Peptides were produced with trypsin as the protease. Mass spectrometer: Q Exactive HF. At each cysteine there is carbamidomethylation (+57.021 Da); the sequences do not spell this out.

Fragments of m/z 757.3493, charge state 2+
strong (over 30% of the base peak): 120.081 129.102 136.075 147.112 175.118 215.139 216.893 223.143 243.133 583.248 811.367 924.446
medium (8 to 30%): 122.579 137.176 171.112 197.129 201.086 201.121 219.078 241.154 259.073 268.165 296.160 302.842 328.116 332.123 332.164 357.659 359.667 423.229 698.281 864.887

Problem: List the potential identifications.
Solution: ELAEM(+15.99)LLDCFEK (very strong)

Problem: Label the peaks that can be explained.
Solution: 215.139 (a2), 120.081 (immonium F), 129.102 (y1-H2O), 924.446 (y7), 243.133 (b2), 811.367 (y6), 147.112 (y1), 583.248 (y4), 201.086 (int AE), 698.281 (y5), 423.229 (y3), 296.160 (b3-H2O)

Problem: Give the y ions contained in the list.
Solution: y1, y3, y4, y5, y6 and y7.

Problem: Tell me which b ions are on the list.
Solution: b2.

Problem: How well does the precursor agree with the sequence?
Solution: Since the calculated m/z is 757.3493, the error works out to 0.0 ppm.